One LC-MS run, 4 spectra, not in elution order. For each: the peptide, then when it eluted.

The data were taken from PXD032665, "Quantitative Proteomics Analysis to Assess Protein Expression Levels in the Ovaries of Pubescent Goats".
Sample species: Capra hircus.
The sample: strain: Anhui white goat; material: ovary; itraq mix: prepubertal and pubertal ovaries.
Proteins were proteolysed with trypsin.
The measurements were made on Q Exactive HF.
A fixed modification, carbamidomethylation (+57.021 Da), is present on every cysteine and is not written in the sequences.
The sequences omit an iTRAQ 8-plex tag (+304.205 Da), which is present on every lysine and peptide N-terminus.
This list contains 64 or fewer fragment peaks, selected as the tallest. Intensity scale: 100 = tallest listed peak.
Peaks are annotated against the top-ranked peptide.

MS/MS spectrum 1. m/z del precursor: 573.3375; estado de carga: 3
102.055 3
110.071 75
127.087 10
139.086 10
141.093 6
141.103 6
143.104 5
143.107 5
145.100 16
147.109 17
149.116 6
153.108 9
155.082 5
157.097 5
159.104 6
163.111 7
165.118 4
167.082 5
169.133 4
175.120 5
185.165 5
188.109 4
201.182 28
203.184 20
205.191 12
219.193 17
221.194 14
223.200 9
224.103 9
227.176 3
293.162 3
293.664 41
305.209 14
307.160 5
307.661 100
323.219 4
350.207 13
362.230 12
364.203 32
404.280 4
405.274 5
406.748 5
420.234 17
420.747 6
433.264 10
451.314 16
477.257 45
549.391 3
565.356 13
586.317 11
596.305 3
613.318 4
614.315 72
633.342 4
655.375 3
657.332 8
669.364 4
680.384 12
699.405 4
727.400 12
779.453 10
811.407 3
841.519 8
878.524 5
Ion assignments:
451.314 y(1) +K
565.356 y(2) +N
680.384 y(3) +D
779.453 y(4) +V
878.524 y(5) +V
420.234 b(1) +N[Deamidated]
477.257 b(2) +G
614.315 b(3) +H
307.661 b(3)++
727.400 b(4) +I
364.203 b(4)++
420.747 b(5)++ +I
596.305 b(3)-H2O
586.317 a(3)
699.405 a(4)
227.176 internal II
110.071 H immonium
305.209 intact tag
Top hit: N[Deamidated]GHIIVVDNK (confident)
Eluted at 32.2 min

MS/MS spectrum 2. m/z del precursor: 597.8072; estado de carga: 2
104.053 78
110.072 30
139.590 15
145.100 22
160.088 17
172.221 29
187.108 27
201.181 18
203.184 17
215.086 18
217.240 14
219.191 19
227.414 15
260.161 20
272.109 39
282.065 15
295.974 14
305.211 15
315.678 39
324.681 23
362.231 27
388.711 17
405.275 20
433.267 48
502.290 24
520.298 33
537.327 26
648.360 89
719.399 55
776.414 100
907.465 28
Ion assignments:
187.108 y(2) +AP
362.231 b(1) +G
433.267 b(2) +A
520.298 b(3) +S
648.360 b(4) +Q
719.399 b(5) +A
776.414 b(6) +G
907.465 b(7) +M
502.290 b(3)-H2O
405.275 a(2)
104.053 M immonium
305.211 intact tag
Top hit: GASQAGMTAP (confident)
Eluted at 28.4 min

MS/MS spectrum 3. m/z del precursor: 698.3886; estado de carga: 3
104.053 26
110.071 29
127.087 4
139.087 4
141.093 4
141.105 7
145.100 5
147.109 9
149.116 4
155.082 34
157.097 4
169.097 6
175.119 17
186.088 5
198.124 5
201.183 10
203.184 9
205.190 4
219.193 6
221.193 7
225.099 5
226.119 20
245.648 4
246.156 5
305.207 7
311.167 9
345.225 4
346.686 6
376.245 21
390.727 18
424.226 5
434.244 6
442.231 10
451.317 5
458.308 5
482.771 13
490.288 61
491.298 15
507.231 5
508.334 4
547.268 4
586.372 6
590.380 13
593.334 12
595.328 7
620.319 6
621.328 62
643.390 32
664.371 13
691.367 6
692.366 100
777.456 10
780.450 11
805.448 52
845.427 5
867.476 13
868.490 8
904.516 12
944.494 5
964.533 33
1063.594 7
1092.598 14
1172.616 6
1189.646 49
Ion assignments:
175.119 y(1) +R
246.156 y(2) +A
345.225 y(3) +V
458.308 y(4) +L
586.372 y(5) +Q
643.390 y(6) +G
780.450 y(7) +H
390.727 y(7)++
867.476 y(8) +S
434.244 y(8)++
964.533 y(9) +P
482.771 y(9)++
1092.598 y(11) +GA
1189.646 y(12) +P
595.328 y(12)++
376.245 b(1) +A
490.288 b(2) +N
621.328 b(3) +M
692.366 b(4) +A
805.448 b(5) +L
904.516 b(6) +V
1172.616 y(12)-NH3
593.334 a(3)
777.456 a(5)
127.087 internal PG-CO
155.082 internal PG
169.097 internal AP
186.088 internal GQ
225.099 internal SH
226.119 internal PGA
507.231 internal PSHGQ
620.319 internal PSHGQL
104.053 M immonium
110.071 H immonium
Top hit: ANMALVPGAPSHGQLVAR (confident)
Eluted at 38.5 min

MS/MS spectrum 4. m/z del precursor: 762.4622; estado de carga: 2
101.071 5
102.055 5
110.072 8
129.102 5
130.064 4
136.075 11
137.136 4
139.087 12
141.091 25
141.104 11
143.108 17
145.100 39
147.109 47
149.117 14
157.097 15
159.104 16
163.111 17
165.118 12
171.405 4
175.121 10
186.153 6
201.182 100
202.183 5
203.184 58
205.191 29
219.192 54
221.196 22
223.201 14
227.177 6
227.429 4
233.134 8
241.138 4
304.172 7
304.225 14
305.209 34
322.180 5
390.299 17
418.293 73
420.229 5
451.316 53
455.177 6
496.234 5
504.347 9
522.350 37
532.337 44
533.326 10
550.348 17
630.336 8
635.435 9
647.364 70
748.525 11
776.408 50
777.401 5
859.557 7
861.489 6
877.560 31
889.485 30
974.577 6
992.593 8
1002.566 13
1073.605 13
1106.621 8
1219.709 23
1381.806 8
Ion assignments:
451.316 y(1) +K
522.350 y(2) +A
635.435 y(3) +L
748.525 y(4) +L
877.560 y(5) +E
992.593 y(6) +N[Deamidated]
1106.621 y(7) +N
418.293 b(1) +L
532.337 b(2) +N
647.364 b(3) +N[Deamidated]
776.408 b(4) +E
889.485 b(5) +L
1002.566 b(6) +L
1073.605 b(7) +A
859.557 y(5)-H2O
974.577 y(6)-H2O
630.336 b(3)-NH3
390.299 a(1)
504.347 a(2)
861.489 a(5)
102.055 E immonium
305.209 intact tag
Top hit: LNN[Deamidated]ELLAK (confident)
Eluted at 39.5 min